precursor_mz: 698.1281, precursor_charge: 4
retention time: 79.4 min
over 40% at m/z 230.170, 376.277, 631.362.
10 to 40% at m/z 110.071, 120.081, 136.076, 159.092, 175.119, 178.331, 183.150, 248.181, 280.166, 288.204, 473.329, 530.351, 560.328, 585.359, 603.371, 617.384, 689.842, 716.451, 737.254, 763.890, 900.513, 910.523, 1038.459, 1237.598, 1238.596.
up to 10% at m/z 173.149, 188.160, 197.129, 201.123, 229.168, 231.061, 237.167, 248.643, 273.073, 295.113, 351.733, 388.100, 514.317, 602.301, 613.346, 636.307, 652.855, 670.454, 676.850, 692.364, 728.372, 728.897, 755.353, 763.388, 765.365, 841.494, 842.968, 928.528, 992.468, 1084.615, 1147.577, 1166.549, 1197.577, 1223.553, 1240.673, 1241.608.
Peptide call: (tmt)-VSGSAPISVGWFQDGNEIVSGPK(tmt) (prob. 0.90)
PTMs: a TMT 6/10/11-plex tag on the N-terminus and a TMT 6/10/11-plex tag on K23; Chemical formula: C120[13C]8H199N29[15N]2O38; Theoretical neutral mass: 2788.4801 Da; Mass error: +1.1 ppm; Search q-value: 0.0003; Protein's organism: Homo sapiens; Neutral mass: 2788.483 Da
Fragment annotation: 376.28 -> y1, 473.33 -> y2, 237.17 -> y2++, 530.35 -> y3, 617.38 -> y4, 716.45 -> y5, 560.33 -> b4, 631.36 -> b5, 841.49 -> b7, 928.53 -> b8, 1084.62 -> b10, 613.35 -> b5-H2O, 910.52 -> b8-H2O, 603.37 -> a5, 120.08 -> immonium F, 159.09 -> immonium W, 230.17 -> cleaved tag

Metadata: Taxon: Homo sapiens. Conditions of this sample: material: lower extremity artery. The proteins had been digested by trypsin. The peptide ions were fragmented by HCD; the mass spectrometer was TripleTOF 5600.